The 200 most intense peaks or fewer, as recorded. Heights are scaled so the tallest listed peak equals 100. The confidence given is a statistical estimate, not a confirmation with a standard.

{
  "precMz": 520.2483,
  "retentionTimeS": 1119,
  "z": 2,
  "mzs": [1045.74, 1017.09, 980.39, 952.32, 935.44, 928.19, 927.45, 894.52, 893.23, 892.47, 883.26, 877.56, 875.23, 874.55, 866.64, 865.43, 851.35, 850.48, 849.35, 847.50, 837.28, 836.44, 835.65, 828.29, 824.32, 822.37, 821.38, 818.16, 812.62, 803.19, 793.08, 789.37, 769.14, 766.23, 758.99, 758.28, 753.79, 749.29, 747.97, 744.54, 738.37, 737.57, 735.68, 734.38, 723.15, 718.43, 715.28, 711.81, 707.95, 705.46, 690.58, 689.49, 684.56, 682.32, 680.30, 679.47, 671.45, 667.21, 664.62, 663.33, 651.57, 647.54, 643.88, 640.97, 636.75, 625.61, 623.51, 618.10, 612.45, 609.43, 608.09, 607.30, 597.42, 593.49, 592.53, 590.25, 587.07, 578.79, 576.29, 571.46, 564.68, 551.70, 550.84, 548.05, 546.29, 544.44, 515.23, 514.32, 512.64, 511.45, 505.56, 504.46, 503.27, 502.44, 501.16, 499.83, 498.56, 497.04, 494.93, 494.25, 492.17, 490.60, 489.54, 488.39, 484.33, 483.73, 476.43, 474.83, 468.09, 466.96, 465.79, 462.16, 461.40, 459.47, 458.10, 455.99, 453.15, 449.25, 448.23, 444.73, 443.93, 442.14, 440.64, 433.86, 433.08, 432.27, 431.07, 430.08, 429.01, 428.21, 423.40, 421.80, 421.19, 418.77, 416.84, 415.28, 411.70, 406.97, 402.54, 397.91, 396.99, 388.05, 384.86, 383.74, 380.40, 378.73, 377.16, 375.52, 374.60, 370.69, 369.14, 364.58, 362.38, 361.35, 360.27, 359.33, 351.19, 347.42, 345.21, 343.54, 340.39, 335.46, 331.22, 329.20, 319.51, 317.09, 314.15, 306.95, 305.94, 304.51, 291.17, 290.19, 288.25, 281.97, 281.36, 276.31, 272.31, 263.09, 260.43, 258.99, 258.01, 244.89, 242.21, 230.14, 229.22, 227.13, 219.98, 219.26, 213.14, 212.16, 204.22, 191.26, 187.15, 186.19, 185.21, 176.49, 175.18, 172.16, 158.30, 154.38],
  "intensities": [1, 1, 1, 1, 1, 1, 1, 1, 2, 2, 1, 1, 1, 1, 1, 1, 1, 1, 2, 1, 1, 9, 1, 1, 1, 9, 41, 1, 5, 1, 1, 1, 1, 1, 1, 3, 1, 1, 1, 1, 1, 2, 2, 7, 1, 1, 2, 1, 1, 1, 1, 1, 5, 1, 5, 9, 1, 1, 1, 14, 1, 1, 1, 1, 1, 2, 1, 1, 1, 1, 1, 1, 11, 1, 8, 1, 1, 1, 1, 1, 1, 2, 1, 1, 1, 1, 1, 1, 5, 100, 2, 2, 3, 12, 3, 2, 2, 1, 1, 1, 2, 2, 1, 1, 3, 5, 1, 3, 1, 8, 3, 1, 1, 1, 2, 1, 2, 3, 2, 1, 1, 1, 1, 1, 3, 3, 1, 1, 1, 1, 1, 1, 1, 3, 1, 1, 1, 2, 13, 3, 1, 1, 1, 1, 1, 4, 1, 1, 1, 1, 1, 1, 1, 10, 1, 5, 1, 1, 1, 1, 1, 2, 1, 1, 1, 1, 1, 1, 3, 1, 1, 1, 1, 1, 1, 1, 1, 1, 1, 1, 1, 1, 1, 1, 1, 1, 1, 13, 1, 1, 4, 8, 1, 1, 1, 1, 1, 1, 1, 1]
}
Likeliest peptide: FASAAC[Carbamidomethyl]EVGK
Assignment confidence: confident
Mods: carbamidomethylation on C6; Calculated monoisotopic mass: 1038.4804 Da; Mass error: +1.6 ppm; Cleavages seen: 6 of 9; Order not fixed by the main ion series: F1-A2, E7-V8, G9-K10
Identified fragments: a2 = 191.26, y2 = 204.22, b2 = 219.26, b4-H2O = 359.33, b4-H2O M+1 = 360.27, y8-H2O 2+ = 402.54, y4 = 432.27, b5 = 448.23, precursor-H2O 2+ = 511.45, y5 = 592.53, y5 M+1 = 593.49, y6 = 663.33, y7 = 734.38, y8 = 821.38, y8 M+1 = 822.37, b8 = 836.44, b8 M+1 = 837.28

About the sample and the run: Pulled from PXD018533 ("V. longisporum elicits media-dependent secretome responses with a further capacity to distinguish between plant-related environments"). The origin of the sample is Verticillium longisporum. Proteins were digested with trypsin. Fragmentation: CID; instrument: LTQ Orbitrap Velos. MS2 resolution: low (0.5 m/z tolerance).